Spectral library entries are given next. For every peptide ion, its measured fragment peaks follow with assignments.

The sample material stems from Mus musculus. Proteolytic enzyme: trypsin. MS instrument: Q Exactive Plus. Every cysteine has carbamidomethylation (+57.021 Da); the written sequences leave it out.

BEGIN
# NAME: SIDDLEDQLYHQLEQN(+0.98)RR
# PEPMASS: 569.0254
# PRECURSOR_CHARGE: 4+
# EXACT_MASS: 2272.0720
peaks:
159.092|4
159.113|2
166.114|3 (y2++)
169.133|4
173.095|4
173.128|100 (a2)
175.119|17 (y1)
183.113|3 (b2-H2O)
183.149|3
185.055|8
185.164|3
197.128|4
201.123|28 (b2)
203.066|6 (int(DD-CO))
207.112|1
215.139|4 (int(LE-CO))
229.119|5 (int(ID))
231.061|13 (int(DD))
234.123|2
243.133|4 (int(LE))
244.092|5 (int(DQ))
244.164|5
298.142|2 (b3-H2O)
313.209|3 (y2-H2O)
316.150|3 (b3)
331.220|16 (y2)
344.143|6 (int(IDD))
355.124|2
357.174|4 (int(DQL))
358.159|2 (int(DLE))
369.224|4
428.236|4 (y3-H2O)
431.171|1
446.242|4 (y3)
473.188|1 (int(DDLE))
531.287|2
541.278|4 (y8++)
560.344|2
595.292|2
597.260|1
617.363|7
622.810|8 (y9++)
628.341|5
679.354|3 (y10++)
679.854|4 (y10++ M+1)
698.336|4
713.484|1
734.866|5 (y11-NH3++)
743.383|8 (y11++)
744.355|1
791.406|2
791.887|2 (y12-H2O++)
792.884|3
797.399|4
798.415|2 (y6-H2O)
799.407|1 (y6-NH3)
800.894|11 (y12++)
856.408|5 (y13-H2O++)
856.909|6 (y13-NH3++)
865.419|12 (y13++)
866.436|4
921.959|3 (y14++)
922.458|4 (y14++ M+1)
1027.509|3
END
Confidence in the match: 0.95

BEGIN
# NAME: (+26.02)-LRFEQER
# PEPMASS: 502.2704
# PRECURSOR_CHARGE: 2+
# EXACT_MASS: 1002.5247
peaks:
70.066|47
72.081|26
74.060|7
84.045|20 (immonium E-H2O)
84.081|28
86.097|100 (immonium L/I)
88.040|6
101.071|11 (immonium Q)
102.055|19 (immonium E)
110.072|11
112.087|16 (immonium R-NH3)
112.112|8 (a1)
113.071|17
114.091|7
115.086|7
116.070|7
120.081|28 (immonium F)
127.086|11
129.102|24
130.086|10
133.043|9
136.076|20
141.102|5
143.117|5
147.112|19
155.081|28
157.133|25
158.092|13 (y1-NH3)
175.119|78 (y1)
185.129|7
185.164|6
200.139|11
203.117|9
228.133|5
250.117|6
253.165|38
255.144|6
272.169|6
279.181|18 (b2-NH3)
288.202|40
302.150|10
343.208|11
421.774|14
424.204|7 (y6-NH3++)
432.218|15 (y3)
432.718|15 (y6++)
480.748|6
493.264|5 (prec-H2O++)
493.757|15 (prec-NH3++)
500.279|5
561.258|13 (y4)
572.319|18 (b4)
599.346|5
630.281|15
658.348|7
700.376|10 (b5)
701.316|18
708.328|61 (y5)
775.409|8
801.425|14 (a6)
818.384|8
829.418|17 (b6)
847.415|14
960.486|5
END
Confidence in the match: 0.85